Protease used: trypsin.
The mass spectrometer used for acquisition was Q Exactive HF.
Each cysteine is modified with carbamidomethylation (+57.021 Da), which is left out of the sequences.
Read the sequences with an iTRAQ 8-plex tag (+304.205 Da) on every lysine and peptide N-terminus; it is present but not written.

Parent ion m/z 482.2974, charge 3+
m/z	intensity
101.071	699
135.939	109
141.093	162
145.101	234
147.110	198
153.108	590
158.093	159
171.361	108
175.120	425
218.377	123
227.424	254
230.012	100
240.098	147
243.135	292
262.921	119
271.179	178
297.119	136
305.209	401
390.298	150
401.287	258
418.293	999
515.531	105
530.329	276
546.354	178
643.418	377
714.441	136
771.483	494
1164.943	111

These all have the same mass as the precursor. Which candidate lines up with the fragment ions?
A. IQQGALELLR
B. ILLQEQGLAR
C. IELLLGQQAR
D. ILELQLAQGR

IQQGALELLR, labeled A. Number of matched b and y ions: 8 for A, 2 for B, 2 for C and 2 for D.

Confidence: confident, 99%
Fragment ions: imm Q = 101.071; y1-NH3 = 158.093; y1 = 175.120; internal LE = 243.135; y2-NH3 = 271.179; a1 = 390.298; y3 = 401.287; b1 = 418.293; y4 = 530.329; b2 = 546.354; y5 = 643.418; y6 = 714.441; y7 = 771.483